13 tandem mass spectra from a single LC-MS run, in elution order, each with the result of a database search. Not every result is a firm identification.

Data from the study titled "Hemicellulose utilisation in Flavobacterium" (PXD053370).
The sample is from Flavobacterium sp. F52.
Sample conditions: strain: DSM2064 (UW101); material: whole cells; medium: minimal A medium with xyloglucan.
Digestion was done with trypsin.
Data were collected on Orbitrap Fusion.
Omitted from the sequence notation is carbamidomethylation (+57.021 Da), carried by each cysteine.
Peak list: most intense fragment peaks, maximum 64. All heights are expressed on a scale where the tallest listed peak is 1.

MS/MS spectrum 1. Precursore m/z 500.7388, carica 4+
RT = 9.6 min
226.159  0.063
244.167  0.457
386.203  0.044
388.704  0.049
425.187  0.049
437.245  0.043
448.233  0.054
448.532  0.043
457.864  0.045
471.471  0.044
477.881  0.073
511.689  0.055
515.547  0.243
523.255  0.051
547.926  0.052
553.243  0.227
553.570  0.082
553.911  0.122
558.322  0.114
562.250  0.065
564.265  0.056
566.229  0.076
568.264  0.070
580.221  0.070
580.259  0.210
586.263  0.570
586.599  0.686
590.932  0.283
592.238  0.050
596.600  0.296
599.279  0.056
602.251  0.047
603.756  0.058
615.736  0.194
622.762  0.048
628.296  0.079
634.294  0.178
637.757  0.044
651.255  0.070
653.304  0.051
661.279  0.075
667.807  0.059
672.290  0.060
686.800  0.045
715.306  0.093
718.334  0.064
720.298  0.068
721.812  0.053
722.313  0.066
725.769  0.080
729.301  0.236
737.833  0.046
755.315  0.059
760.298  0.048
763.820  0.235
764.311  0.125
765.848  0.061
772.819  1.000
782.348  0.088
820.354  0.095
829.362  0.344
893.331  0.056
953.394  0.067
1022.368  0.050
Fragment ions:
m/z 244.167: y2
m/z 386.203: int(AAKD)
m/z 437.245: b4
m/z 448.233: y8++
m/z 457.864: b12+++
m/z 547.926: b15+++
m/z 553.243: b10++
m/z 558.322: y5
m/z 586.263: b16+++
m/z 586.599: b16+++ M+1
m/z 596.600: y16+++
m/z 634.294: y17+++
m/z 721.812: b13++
m/z 722.313: b13++ M+1
m/z 782.348: y14++
Interpretation: VISHETHGEDEHAAKDPK, 0.90

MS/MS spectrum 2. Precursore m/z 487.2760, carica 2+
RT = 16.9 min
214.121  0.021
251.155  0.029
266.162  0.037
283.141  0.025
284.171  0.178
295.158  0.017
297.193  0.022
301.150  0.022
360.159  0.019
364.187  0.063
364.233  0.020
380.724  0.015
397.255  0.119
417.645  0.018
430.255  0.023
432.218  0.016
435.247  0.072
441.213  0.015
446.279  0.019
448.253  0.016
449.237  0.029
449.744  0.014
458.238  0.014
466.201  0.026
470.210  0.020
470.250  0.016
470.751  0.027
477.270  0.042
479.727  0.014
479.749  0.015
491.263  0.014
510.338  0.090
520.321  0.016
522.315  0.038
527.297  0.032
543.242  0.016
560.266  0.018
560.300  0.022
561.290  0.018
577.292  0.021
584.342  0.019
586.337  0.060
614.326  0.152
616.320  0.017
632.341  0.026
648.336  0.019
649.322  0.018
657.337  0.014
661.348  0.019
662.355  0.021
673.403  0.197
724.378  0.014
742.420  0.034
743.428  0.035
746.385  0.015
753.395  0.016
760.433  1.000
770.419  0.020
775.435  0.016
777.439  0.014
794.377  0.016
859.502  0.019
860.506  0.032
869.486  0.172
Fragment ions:
m/z 214.121: b2
m/z 266.162: y2-H2O
m/z 283.141: b3-H2O
m/z 284.171: y2
m/z 301.150: b3
m/z 364.187: int(SYI)
m/z 364.233: int(ILH)
m/z 380.724: y6++
m/z 397.255: y3
m/z 430.255: y7++
m/z 477.270: int(SYIL)
m/z 510.338: y4
m/z 527.297: int(YILH)
m/z 560.266: b5-NH3
m/z 577.292: b5
m/z 673.403: y5
m/z 742.420: y6-H2O
m/z 760.433: y6
m/z 859.502: y7
Interpretation: NVSYILHK, 0.50; alternatively NVSYIIHK, 0.50

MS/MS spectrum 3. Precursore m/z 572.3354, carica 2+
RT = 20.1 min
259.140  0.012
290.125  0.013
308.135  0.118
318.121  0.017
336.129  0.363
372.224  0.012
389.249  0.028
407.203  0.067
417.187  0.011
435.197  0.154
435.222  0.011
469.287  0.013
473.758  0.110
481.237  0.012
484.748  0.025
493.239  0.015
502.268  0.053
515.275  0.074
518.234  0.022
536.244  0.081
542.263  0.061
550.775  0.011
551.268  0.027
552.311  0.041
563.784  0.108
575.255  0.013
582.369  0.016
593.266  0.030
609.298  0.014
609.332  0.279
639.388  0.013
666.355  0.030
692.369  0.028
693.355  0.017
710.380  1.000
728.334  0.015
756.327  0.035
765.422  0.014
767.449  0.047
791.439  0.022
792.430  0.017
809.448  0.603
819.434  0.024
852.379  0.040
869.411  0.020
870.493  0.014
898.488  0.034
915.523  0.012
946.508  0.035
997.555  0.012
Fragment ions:
m/z 469.287: b4
m/z 582.369: b5
m/z 639.388: b6
m/z 767.449: b7
m/z 870.493: a8
m/z 898.488: b8
m/z 997.555: b9
Interpretation: RNVVLGQMVK, 0.90

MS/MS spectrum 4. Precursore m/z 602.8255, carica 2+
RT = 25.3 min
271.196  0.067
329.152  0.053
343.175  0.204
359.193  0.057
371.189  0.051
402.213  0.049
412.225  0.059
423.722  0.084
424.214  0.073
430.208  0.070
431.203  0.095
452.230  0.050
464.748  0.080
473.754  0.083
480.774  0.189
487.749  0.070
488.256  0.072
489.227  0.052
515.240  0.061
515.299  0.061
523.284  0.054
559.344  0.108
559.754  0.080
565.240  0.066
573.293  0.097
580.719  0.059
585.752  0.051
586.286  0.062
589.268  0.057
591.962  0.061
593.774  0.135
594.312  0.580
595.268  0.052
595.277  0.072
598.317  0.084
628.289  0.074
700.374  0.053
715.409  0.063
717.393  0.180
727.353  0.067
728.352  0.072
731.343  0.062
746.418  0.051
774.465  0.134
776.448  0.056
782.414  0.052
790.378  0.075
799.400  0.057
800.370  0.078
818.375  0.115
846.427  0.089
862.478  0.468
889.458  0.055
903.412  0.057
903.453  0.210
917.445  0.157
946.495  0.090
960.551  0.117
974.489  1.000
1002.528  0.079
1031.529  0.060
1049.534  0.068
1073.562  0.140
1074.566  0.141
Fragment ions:
m/z 329.152: b6-NH3++
m/z 343.175: b3
m/z 430.208: b4
m/z 594.312: prec-NH3++
m/z 731.343: b7
m/z 790.378: a8
m/z 800.370: b8-H2O
m/z 818.375: b8
m/z 862.478: y8
m/z 889.458: a9
m/z 917.445: b9
m/z 1031.529: y10-NH3
Interpretation: RADSPFGSVIR, 0.99
Probable second peptide in the scan: FKAGAELEGAVN (2+, m/z 603.31): y5 489.227, b7 717.393, b9 903.453, b10 974.489, b11 1073.562

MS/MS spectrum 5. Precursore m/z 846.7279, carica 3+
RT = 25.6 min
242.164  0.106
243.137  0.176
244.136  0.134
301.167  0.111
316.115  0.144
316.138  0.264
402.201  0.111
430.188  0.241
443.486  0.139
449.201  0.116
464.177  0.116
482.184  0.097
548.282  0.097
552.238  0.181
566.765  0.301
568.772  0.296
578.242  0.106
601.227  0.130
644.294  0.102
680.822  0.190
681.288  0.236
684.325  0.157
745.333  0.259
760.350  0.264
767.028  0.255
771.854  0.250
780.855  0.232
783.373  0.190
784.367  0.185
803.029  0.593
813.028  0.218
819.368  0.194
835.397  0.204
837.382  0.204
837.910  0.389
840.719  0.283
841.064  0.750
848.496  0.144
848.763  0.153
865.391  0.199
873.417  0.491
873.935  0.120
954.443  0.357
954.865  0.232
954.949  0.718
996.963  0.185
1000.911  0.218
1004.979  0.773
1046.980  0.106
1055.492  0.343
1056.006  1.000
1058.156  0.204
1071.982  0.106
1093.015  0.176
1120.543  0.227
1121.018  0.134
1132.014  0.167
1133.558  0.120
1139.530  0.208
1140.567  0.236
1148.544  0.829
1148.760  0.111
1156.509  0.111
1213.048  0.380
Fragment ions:
m/z 243.137: b2
m/z 316.115: int(EGE)
m/z 402.201: y4-H2O
m/z 566.765: y10++
m/z 644.294: y6
m/z 771.854: y13-H2O++
m/z 780.855: y13++
m/z 840.719: prec-H2O+++
m/z 841.064: prec-NH3+++
m/z 865.391: b8
m/z 954.443: y16++
m/z 954.949: y16++ M+1
m/z 1004.979: y17++
m/z 1046.980: y18-NH3++
m/z 1055.492: y18++
m/z 1139.530: y20-H2O++
m/z 1148.544: y20++
m/z 1213.048: y21++
Interpretation: IEGETTYAIQYHPEVYHSTDGK, 0.90

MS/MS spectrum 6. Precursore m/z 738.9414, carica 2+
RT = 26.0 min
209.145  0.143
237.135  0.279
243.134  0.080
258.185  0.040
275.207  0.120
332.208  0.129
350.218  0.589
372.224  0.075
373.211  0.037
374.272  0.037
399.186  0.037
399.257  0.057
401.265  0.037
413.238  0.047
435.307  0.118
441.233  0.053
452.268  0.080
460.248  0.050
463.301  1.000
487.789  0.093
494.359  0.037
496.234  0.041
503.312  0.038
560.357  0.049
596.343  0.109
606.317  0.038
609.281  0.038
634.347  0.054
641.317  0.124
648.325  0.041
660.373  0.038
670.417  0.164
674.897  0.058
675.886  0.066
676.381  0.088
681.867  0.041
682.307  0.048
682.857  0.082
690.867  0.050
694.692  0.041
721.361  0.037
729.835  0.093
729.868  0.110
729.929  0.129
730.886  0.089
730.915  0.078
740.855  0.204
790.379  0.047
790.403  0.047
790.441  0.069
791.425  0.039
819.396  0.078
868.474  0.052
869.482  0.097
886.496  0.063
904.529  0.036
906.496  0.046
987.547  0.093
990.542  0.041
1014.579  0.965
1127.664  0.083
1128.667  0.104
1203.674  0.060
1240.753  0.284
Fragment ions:
m/z 237.135: b2
m/z 243.134: int(EI)
m/z 258.185: y2-NH3
m/z 275.207: y2
m/z 332.208: b3-H2O
m/z 350.218: b3
m/z 374.272: y3
m/z 413.238: int(IAEV)
m/z 435.307: a4
m/z 441.233: int(IPTE)
m/z 452.268: b8++
m/z 463.301: b4
m/z 487.789: b9++
m/z 503.312: y4
m/z 560.357: b5
m/z 641.317: int(PTEIAE)
m/z 670.417: y12++
m/z 729.929: prec-H2O++
m/z 790.441: b7
m/z 1014.579: y9
m/z 1127.664: y10
m/z 1128.667: y10 M+1
m/z 1240.753: y11
Interpretation: HVLIPTEIAEVKK, 0.99

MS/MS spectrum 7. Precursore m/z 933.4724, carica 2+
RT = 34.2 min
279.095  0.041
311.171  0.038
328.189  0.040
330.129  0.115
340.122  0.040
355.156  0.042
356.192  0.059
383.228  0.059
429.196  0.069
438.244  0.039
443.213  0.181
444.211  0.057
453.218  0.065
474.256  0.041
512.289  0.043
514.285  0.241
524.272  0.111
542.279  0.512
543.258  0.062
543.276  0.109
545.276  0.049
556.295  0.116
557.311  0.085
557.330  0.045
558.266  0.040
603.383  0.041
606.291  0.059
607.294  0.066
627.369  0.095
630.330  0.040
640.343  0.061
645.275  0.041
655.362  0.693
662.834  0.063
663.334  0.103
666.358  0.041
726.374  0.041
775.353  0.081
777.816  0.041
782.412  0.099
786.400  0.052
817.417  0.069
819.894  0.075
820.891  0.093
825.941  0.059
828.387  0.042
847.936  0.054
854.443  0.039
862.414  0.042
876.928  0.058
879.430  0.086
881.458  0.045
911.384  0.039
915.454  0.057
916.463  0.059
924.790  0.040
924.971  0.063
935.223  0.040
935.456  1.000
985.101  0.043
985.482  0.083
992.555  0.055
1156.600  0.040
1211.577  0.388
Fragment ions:
m/z 328.189: b3
m/z 330.129: int(VDD)
m/z 429.196: int(VDDV)
m/z 443.213: b4
m/z 514.285: a5
m/z 524.272: b5-H2O
m/z 542.279: b5
m/z 606.291: y11++
m/z 627.369: a6
m/z 655.362: b6
m/z 662.834: y12++
m/z 775.353: y7
m/z 876.928: y16++
m/z 881.458: b8
m/z 985.482: y9
m/z 1211.577: y11
Interpretation: LVDDVIPEPLGGAHYDR, 0.90

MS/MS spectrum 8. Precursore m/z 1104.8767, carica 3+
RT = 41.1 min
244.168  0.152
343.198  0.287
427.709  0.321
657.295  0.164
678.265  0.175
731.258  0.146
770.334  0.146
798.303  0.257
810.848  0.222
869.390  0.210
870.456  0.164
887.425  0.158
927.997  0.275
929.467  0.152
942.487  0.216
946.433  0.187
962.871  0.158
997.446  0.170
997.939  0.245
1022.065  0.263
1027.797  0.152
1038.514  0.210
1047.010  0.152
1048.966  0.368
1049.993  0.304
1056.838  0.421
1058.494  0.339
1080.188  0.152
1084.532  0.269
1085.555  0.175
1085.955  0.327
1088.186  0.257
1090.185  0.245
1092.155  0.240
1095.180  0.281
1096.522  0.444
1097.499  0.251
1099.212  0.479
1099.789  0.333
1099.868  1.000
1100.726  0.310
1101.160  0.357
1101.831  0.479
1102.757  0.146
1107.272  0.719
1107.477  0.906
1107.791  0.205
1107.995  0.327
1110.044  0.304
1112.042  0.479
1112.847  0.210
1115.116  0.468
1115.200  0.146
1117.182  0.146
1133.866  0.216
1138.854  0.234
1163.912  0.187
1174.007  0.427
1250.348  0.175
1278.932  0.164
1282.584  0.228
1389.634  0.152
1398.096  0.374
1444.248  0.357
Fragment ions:
m/z 770.334: b7
m/z 869.390: b8
m/z 870.456: y15++
m/z 1099.212: prec-NH3+++
Interpretation: TPDDNLNVFEEGEIPVLHEGAQPHWELVK, 0.60; alternatively none of these, 0.40

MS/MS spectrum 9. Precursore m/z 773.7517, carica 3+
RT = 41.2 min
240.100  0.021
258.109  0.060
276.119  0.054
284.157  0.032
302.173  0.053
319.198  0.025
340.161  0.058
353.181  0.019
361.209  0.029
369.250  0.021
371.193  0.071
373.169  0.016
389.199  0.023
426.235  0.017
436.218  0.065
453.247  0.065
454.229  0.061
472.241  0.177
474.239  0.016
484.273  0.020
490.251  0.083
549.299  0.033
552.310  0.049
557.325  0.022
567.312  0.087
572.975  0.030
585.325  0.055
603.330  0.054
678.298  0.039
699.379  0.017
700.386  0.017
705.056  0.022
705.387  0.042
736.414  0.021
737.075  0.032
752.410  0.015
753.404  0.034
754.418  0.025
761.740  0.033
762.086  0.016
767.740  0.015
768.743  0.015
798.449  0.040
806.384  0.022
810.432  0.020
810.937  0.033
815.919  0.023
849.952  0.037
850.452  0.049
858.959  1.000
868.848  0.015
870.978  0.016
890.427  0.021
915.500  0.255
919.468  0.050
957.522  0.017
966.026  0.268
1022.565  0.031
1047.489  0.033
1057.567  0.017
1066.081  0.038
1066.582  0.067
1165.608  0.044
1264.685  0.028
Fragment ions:
m/z 258.109: b3-H2O
m/z 276.119: b3
m/z 302.173: y3-NH3
m/z 319.198: y3
m/z 340.161: int(PNQ)
m/z 361.209: a4
m/z 371.193: b4-H2O
m/z 373.169: int(KDE)
m/z 389.199: b4
m/z 426.235: int(TIPN)
m/z 453.247: int(IPNQ)
m/z 472.241: b5-H2O
m/z 490.251: b5
m/z 552.310: int(PNQIV)
m/z 585.325: b6-H2O
m/z 603.330: b6
m/z 678.298: y6
m/z 699.379: int(PNQIVF)
m/z 700.386: b7
m/z 753.404: y13++
m/z 767.740: prec-H2O+++
m/z 806.384: y7
m/z 810.432: y14++
m/z 810.937: y14++ M+1
m/z 849.952: y15-H2O++
m/z 850.452: y15-NH3++
m/z 858.959: y15++
m/z 915.500: y16++
m/z 919.468: y8
m/z 957.522: y17-NH3++
m/z 966.026: y17++
m/z 1022.565: y18++
m/z 1057.567: y19-NH3++
m/z 1066.081: y19++
m/z 1066.582: y19++ M+1
m/z 1165.608: y10
m/z 1264.685: y11
Interpretation: TSSITIPNQIVFVIKDEDATK, 0.99

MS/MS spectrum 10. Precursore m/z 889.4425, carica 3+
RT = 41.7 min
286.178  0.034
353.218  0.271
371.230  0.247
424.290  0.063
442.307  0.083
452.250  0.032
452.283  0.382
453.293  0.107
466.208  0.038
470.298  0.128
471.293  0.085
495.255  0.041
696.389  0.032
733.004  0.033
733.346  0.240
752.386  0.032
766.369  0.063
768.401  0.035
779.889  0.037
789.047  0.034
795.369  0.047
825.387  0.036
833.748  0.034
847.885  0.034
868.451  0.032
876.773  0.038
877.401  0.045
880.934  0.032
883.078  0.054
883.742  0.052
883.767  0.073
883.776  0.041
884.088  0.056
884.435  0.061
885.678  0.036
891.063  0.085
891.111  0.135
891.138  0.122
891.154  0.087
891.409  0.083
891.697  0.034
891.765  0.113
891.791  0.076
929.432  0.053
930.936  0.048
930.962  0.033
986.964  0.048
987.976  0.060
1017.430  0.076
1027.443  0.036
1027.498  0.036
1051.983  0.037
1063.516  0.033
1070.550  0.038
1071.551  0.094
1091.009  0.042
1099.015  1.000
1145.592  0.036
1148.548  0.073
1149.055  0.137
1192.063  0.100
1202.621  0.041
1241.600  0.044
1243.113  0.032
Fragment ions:
m/z 286.178: int(VSV)
m/z 353.218: b4-H2O
m/z 371.230: b4
m/z 452.283: b5-H2O
m/z 470.298: b5
m/z 696.389: b7
m/z 847.885: y15++
m/z 883.767: prec-NH3+++
m/z 929.432: y16++
m/z 1099.015: y19++
m/z 1148.548: y20++
m/z 1149.055: y20++ M+1
m/z 1192.063: y21++
m/z 1241.600: y22++
Interpretation: LAVSVPELYTGYLHPGDEMSFNVK, 0.90

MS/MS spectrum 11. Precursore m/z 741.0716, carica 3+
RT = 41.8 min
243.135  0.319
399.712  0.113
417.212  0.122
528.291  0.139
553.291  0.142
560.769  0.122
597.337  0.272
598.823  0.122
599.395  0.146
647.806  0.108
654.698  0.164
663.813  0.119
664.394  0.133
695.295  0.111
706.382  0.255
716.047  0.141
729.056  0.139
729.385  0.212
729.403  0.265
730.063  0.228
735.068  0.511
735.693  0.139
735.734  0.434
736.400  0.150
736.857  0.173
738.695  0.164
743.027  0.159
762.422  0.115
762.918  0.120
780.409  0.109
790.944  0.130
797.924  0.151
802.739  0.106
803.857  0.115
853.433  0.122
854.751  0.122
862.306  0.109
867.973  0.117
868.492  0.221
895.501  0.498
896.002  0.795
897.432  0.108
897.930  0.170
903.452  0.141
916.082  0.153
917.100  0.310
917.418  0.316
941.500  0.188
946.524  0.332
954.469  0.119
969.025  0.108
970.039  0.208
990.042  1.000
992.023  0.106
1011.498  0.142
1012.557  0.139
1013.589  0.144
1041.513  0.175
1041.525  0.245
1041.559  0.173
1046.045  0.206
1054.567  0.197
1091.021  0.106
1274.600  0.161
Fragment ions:
m/z 243.135: b2
m/z 598.823: y11++
m/z 735.068: prec-H2O+++
m/z 762.422: y14++
m/z 762.918: y14++ M+1
m/z 896.002: y17++
m/z 946.524: y18++
m/z 990.042: y19++
m/z 1041.559: y10-H2O
m/z 1046.045: y20-NH3++
m/z 1054.567: y20++
Interpretation: LESTGPLLITHWGMSGPAILK, 0.90

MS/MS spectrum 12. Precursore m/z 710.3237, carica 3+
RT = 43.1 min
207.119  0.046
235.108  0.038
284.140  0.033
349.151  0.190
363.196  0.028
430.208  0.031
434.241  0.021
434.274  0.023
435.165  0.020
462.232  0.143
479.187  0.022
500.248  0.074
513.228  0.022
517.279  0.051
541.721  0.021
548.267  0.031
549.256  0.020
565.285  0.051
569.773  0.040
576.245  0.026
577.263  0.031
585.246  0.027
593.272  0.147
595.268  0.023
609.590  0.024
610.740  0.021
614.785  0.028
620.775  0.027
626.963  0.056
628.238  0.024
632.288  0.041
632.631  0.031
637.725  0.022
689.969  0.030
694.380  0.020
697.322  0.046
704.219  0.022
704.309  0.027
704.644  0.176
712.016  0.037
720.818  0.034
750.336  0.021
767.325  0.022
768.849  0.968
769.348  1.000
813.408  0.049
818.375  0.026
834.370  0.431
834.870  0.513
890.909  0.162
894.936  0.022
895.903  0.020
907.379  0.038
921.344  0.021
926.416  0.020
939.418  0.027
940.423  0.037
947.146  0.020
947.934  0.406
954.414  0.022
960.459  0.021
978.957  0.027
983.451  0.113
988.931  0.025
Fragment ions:
m/z 235.108: b2
m/z 284.140: int(PW)
m/z 349.151: b3
m/z 430.208: int(ANLM)
m/z 434.241: a4
m/z 462.232: b4
m/z 569.773: y10++
m/z 576.245: b5-NH3
m/z 593.272: b5
m/z 632.288: y16+++
m/z 704.644: prec-NH3+++
m/z 767.325: b13-NH3++
m/z 768.849: y13++
m/z 769.348: y13++ M+1
m/z 813.408: y7
m/z 834.370: y14++
m/z 834.870: y14++ M+1
m/z 890.909: y15++
m/z 939.418: y16-NH3++
m/z 947.934: y16++
m/z 954.414: b16-H2O++
m/z 983.451: y17++
Interpretation: YANLMPWDGHMSFFDIGK, 0.90

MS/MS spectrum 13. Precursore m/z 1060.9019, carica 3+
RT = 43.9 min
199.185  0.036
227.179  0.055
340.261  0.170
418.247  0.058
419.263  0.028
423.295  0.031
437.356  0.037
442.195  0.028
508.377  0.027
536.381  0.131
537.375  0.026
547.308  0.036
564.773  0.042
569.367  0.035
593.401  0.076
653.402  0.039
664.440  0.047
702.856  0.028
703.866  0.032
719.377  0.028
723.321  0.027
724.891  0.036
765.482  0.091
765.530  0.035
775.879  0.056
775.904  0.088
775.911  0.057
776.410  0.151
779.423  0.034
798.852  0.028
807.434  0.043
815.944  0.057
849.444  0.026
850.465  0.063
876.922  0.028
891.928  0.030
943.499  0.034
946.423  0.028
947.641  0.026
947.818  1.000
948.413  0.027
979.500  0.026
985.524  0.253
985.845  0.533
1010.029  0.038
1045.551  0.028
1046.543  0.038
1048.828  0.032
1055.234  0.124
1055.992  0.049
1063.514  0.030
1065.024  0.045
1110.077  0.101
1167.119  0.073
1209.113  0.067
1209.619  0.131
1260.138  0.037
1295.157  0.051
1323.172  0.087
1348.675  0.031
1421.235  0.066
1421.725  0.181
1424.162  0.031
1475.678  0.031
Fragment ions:
m/z 227.179: b2
m/z 340.261: b3
m/z 423.295: int(ILPV)
m/z 536.381: b5
m/z 593.401: b6
m/z 664.440: b7
m/z 765.482: b8
m/z 775.911: y14++
m/z 779.423: y7
m/z 807.434: b15-NH3++
m/z 815.944: b15++
m/z 849.444: y15++
m/z 850.465: y8
m/z 947.818: y26+++
m/z 1010.029: b18++
m/z 1045.551: b19++
m/z 1055.234: prec-NH3+++
m/z 1323.172: y24++
m/z 1421.235: y26++
m/z 1421.725: y26++ M+1
Interpretation: IILPVGATPTDYNKFPQYAQIAVFDIASK, 0.90